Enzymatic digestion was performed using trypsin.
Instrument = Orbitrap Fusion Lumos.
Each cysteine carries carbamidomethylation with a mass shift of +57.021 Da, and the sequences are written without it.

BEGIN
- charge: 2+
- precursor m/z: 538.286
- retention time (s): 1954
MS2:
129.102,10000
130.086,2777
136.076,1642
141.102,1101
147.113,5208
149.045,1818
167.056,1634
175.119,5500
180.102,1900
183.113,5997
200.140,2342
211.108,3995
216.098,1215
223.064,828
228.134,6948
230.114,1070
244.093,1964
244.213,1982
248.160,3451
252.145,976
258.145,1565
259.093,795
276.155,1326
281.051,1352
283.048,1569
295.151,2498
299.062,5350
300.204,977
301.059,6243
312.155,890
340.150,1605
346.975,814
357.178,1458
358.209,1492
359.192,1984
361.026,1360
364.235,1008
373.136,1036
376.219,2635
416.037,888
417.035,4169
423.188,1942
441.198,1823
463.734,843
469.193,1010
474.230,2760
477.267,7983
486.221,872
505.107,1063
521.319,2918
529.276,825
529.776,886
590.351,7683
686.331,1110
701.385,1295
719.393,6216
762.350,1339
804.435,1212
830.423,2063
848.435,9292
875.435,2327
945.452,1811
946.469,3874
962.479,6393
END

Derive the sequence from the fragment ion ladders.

At charge 2+, a precursor m/z of 538.286 gives a neutral mass of 1074.557 Da.

In the y series, reading runs from the C-terminus and begins at water plus a proton (19.018):
y1 147.113: +128.095 = K
y2 248.160: +101.047 = T
y3 376.219: +128.059 = Q
y4 477.267: +101.048 = T
y5 590.351: +113.084 = L/I
y6 719.393: +129.042 = E
y7 848.435: +129.042 = E
y8 962.479: +114.044 = N
Step from the last y ion to MH+: 113.09 = L/I

We read the b series from the N-terminus, starting from a proton (1.007):
b2 228.134: +227.127 = a gap (could be A + R, or L/I + N, or Q + V, in either order)
b3 357.178: +129.044 = E
b4 486.221: +129.043 = E

Matched to LNEELTQTK, 1074.556 Da calc. Note that the steps do not separate L from I.

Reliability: confident
Fragment annotation: [(129.102, "y1-18"), (130.086, "y1-17"), (147.113, "y1"), (200.140, "a2"), (211.108, "b2-17"), (216.098, "internal NE-28"), (228.134, "b2"), (230.114, "internal TQ"), (244.093, "internal NE"), (248.160, "y2"), (259.093, "internal EE"), (340.150, "b3-17"), (357.178, "b3"), (358.209, "y3-18"), (359.192, "y3-17"), (373.136, "internal NEE"), (376.219, "y3"), (469.193, "b4-17"), (477.267, "y4"), (486.221, "b4"), (529.276, "parent-18^2"), (529.776, "parent-17^2"), (590.351, "y5"), (701.385, "y6-18"), (719.393, "y6"), (830.423, "y7-18"), (848.435, "y7"), (945.452, "y8-17"), (962.479, "y8")]
Probable co-eluting peptide: KALEDEIEK, 2+, precursor 537.79. Ions: y2 276.155, b6 686.331, y6 762.350, y7 875.435, y8 946.469